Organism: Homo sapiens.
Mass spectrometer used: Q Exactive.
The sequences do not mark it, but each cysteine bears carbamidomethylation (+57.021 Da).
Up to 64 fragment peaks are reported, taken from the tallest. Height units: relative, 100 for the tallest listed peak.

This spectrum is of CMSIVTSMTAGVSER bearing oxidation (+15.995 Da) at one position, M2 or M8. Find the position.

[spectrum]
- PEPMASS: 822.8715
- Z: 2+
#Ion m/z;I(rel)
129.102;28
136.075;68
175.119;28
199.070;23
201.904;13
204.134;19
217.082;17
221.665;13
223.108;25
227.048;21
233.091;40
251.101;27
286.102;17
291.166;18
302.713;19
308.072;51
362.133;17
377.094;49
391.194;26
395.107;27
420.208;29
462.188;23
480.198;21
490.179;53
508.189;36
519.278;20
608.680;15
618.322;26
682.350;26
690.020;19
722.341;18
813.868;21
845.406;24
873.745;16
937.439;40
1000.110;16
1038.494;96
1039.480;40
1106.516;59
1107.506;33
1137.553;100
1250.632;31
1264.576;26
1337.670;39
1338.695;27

The peptide is CM(ox)SIVTSMTAGVSER, with the modification on M2. Fits M2, not M8: b2 at 308.072, y10 at 1038.494 and y11 at 1137.553.

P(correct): 99%
What each peak is:
- y1, 175.119
- y3, 391.194
- y6, 618.322
- y9, 937.439
- y10, 1038.494
- y11, 1137.553
- y12, 1250.632
- y13, 1337.670
- b2, 308.072
- b3, 395.107
- b4, 508.189
- b3-H2O, 377.094
- b4-H2O, 490.179
- a4, 480.198
- precursor-H2O²⁺, 813.868
- internal-SE-H2O, 199.070
- internal-SE, 217.082
- internal-MT, 233.091
- y10 isotope, 1039.480
- y13 isotope, 1338.695